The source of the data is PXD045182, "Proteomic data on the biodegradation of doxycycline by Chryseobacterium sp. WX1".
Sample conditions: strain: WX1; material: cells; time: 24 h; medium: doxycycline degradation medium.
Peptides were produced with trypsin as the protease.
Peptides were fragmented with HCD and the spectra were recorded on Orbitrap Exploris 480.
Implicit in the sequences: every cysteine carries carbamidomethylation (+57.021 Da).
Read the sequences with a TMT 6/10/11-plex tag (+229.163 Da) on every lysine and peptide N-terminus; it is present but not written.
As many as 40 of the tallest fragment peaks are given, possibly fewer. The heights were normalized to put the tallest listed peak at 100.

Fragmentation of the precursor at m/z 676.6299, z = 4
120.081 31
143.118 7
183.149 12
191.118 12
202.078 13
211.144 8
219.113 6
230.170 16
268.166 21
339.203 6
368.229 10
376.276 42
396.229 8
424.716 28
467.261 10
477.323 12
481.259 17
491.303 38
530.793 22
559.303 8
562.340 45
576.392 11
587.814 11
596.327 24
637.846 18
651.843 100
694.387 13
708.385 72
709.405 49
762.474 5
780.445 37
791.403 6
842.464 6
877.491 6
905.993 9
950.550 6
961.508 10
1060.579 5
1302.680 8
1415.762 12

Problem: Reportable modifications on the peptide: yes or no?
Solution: The answer is no.

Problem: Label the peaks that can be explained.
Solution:
* 376.276 = y(1)+
* 491.303 = y(2)+
* 562.340 = y(3)+
* 709.405 = y(4)+
* 780.445 = y(5)+
* 950.550 = y(7)+
* 791.403 = b(5)+
* 424.716 = b(6)++
* 961.508 = b(7)+
* 481.259 = b(7)++
* 1060.579 = b(8)+
* 530.793 = b(8)++
* 559.303 = b(9)++
* 587.814 = b(10)++
* 1302.680 = b(11)+
* 651.843 = b(11)++
* 1415.762 = b(12)+
* 708.385 = b(12)++
* 877.491 = b(16)++
* 905.993 = b(17)++
* 467.261 = y(7)-NH3++
* 183.149 = internal IP-CO
* 191.118 = internal AF-CO
* 211.144 = internal IP
* 219.113 = internal AF
* 268.166 = internal PLG
* 339.203 = internal QIP
* 120.081 = imm F
* 230.170 = tag ion

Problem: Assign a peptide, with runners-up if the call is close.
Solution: FYGGHGIVGGQIPLGAGIAFADK (almost certain)